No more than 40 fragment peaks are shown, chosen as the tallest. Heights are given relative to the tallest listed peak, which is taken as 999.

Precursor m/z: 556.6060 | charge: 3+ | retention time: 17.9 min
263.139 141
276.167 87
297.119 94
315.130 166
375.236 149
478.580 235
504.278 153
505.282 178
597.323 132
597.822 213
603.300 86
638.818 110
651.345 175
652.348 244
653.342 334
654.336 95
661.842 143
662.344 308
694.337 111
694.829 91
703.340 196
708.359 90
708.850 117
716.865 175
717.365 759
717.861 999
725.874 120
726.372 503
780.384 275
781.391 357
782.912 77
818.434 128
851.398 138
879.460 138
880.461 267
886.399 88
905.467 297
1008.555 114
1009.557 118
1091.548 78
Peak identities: 818.434 y7 | 905.467 y8 +S | 1091.548 y9 +W | 603.300 y10(2+) +N | 638.818 y11(2+) +A | 703.340 y12(2+) +E | 263.139 b2 +YV | 694.337 y12-H2O(2+) | 694.829 y12-NH3(2+)
Best candidate: YVEANWSSDAIKER
Probability: 90%
Chemical formula: C73H110N20O25 | Error: +0.6 ppm | Matched intensity: 15% | Backbone bonds with an ion: 6 of 13 | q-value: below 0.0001 | Protein: DNA-directed RNA polymerase subunit beta (rpoB, Q1D7U3) | Precursor neutral mass: 1666.796 Da | Order not shown by the fragments: Y1-V2, S8-R14
Probably mixed in: TLQEGQKVEFEVTR/3 at m/z 555.29, with 276.167 y2 | 375.236 y3 | 504.278 y4 | 651.345 y5 | 780.384 y6 | 879.460 y7

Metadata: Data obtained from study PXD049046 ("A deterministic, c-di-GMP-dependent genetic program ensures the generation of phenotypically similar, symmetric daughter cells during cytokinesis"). The origin of the sample is Myxococcus xanthus. Sample conditions: material: cells; treatment: biotin 100 µM and cephalexin 35 µg/ml; time: 4 h; medium: 1% CTT liquid medium; extract: streptavidin enrichment of biotinylated proteins, on-bead tryptic digest. The proteins underwent trypsin digestion. MS instrument: Orbitrap Exploris 480 | fragmentation: HCD.